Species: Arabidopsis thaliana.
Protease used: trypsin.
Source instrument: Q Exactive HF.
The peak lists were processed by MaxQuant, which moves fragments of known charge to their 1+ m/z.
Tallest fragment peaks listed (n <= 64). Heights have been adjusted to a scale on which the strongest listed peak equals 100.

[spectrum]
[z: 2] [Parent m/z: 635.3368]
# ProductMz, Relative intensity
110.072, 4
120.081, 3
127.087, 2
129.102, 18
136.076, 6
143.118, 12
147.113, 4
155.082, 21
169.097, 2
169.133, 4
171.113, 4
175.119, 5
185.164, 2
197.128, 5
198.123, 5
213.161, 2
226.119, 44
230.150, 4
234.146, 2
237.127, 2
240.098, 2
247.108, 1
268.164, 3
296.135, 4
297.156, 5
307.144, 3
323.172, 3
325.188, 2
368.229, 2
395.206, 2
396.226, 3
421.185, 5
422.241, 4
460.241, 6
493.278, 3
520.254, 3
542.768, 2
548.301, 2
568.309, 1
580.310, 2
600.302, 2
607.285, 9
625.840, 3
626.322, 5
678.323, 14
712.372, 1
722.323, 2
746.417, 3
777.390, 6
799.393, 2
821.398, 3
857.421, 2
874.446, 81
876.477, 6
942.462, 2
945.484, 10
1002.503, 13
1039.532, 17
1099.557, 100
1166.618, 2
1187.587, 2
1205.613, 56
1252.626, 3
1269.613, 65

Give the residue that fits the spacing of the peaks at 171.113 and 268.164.
Gap of 97.051 observed, consistent with residue mass 97.053 for proline (P).

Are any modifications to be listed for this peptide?
Yes. Mods: carbamidomethylation on C12.

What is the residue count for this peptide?
13 residues.

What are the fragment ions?
147.113,y1 +K
307.144,y2 +C(+57.02)
421.185,y3 +N
520.254,y4 +V
607.285,y5 +S
678.323,y6 +A
777.390,y7 +V
874.446,y8 +P
945.484,y9 +A
1002.503,y10 +G
1099.557,y11 +P
171.113,b2 +AV
268.164,b3 +P
325.188,b4 +G
396.226,b5 +A
493.278,b6 +P
129.102,y1-H2O
857.421,y8-NH3
143.118,a2
368.229,a5
626.322,p-H2O^2
127.087,internal-PG-CO
155.082,internal-PG
169.097,internal-AP
169.133,internal-VP-CO
197.128,internal-VP
226.119,internal-PGA
323.172,internal-PGAP
422.241,internal-PGAPV
568.309,internal-PVASVN

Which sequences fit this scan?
{"AVPGAPVASVNC(+57.02)K": 0.99}

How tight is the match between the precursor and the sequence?
Taking 635.3346 as the calculated m/z, the error equals +3.4 ppm.

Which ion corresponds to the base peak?
Identity of m/z 1099.557: y11 - the last 11 residues (PGAPVASVNCK), charge 1+.

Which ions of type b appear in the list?
b2, b3, b4, b5 and b6.